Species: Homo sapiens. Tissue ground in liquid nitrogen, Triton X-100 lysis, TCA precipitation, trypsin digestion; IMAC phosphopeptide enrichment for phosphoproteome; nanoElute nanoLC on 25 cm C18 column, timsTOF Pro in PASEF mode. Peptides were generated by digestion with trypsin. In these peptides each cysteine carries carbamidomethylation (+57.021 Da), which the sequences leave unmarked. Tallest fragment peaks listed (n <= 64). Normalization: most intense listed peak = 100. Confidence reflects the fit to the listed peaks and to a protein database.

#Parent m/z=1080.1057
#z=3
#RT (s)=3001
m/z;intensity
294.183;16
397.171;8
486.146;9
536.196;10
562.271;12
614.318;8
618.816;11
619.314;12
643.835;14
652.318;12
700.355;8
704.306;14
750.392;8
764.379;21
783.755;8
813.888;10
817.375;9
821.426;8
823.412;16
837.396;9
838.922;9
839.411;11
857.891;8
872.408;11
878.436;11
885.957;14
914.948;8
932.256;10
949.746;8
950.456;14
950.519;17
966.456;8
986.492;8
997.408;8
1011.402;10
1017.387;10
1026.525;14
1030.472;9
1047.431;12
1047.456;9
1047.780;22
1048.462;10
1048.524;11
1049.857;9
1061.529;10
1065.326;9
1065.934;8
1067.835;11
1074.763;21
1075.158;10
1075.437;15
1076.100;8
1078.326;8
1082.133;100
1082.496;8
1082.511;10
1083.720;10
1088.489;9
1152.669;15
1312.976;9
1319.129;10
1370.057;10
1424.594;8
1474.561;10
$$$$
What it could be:
1) DQLKEEEIHIYQFPECDS(ph)DEDEDFK (0.85)
Modified residues: phosphorylation on S18
Molecular formula: C136H197N32O56PS
Mass error: -1.8 ppm
Matched intensity: 10%
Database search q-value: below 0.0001
Protein match: Septin-1 (SEPTIN1, Q8WYJ6)
Location: 194-218
Assigned peaks:
* 294.18 = y2
* 614.32 = b5
* 837.40 = b13++
* 872.41 = b7
* 950.46 = b15++
* 1030.47 = b16++
* 1047.46 = precursor-H3PO4+++